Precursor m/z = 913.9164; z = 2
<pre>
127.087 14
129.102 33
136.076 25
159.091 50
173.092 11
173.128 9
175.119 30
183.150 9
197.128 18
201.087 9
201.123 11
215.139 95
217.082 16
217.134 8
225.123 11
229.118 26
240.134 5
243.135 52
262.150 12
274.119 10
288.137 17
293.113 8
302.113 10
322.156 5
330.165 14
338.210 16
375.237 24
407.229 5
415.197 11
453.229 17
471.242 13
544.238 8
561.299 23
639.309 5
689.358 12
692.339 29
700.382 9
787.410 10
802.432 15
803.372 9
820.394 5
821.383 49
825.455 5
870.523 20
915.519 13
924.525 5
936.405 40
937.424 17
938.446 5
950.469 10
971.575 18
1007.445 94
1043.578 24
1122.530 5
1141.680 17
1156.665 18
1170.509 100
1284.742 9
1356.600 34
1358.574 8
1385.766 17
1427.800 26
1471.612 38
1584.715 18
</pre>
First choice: EILDWYADEMGEISR, 99%
Calculated monoisotopic mass: 1825.8193 Da; Mass error: -0.6 ppm; Protein match: Uncharacterized protein (DPMN_109177, A0A9D4QLQ9); Location: 991-1005; Neutral mass: 1825.818 Da; Residues whose order the peaks leave open: E1-I2, G11-E12
Peak identities: imm. Y 136.08 | imm. W 159.09 | internal IS-CO 173.13 | y1 175.12 | internal IS 201.12 | a2 215.14 | b2-H2O 225.12 | internal LD 229.12 | b2 243.14 | y2 262.15 | internal DW-CO 274.12 | internal DW 302.11 | internal EIS 330.17 | b3-H2O 338.21 | y3 375.24 | internal LDW 415.20 | b4-H2O 453.23 | b4 471.24 | y5 561.30 | b5-H2O 639.31 | y6 692.34 | y7-H2O 803.37 | b6 820.39 | y7 821.38 | y8 936.41 | y9 1007.45 | y10 1170.51 | y11 1356.60 | y12 1471.61 | y13 1584.72

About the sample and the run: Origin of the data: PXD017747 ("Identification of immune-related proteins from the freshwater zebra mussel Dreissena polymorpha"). Species of origin: Dreissena polymorpha. Digest: trypsin. Source instrument: Q Exactive HF.